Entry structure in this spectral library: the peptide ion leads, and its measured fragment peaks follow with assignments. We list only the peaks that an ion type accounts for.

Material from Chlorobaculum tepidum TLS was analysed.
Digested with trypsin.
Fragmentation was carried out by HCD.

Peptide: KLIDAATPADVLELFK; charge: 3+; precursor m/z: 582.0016
```text
863.487 9999 y7
934.524 7946 y8
713.420 7510 b7
612.371 7134 b6
516.292 7001 y9^2
1031.578 6928 y9
649.392 6553 y5
695.409 6256 b7-18
284.124 5641 int PAD
294.181 4061 y2
541.334 3815 b5
536.309 3398 y4
407.265 3379 y3
748.460 2889 y6
243.134 2641 int LE
996.535 2482 b10
233.164 2476 int LF-28
625.319 2466 int PADVLE
261.159 2351 int LF
470.297 1847 b4
383.193 1706 int PADV
584.378 1350 a6
187.107 1303 int DV-28
215.102 1182 int DV
518.298 1154 y4-18
371.193 1073 int IDAA
342.202 1063 int LID
355.271 981 b3
258.108 967 int DAA
215.138 946 int LE-28
685.428 935 a7
359.156 886 int DAAT
356.217 879 int LEL
348.207 865 b7-18^2
```
Certainty: high

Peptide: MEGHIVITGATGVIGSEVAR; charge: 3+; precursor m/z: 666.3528
```text
618.320 9999 y6
731.404 6738 y7
887.493 2793 y9
561.297 2080 y5
1149.572 1827 b12-18
938.474 1405 b9
1167.581 1396 b12
780.405 1387 b7
568.256 1379 b5
988.541 1122 y10
830.474 1097 y8
546.778 1086 b11-18^2
1009.512 1073 b10
575.292 966 b12-18^2
881.455 928 b8
455.170 842 b4
474.269 812 y4
185.164 698 int IV-28
366.205 622 y7^2
345.225 616 y3
540.259 600 a5
863.445 517 b8-18
215.139 437 int IT
427.177 388 a4
213.159 382 int IV
```
Certainty: high

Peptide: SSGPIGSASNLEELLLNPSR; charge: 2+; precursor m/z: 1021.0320
```text
1599.832 9999 y15
1384.741 4958 y12
1455.776 3859 y13
1070.584 3857 y9
473.246 3720 y4
1542.811 3664 y14
359.204 3606 y3
812.499 3381 y7
941.539 3208 y8
699.415 2311 y6
586.333 2198 y5
414.235 1531 a5
1297.717 1188 y11
1183.671 1164 y10
342.177 1022 y3-17
442.230 992 b5
424.215 947 b5-18
```
Certainty: high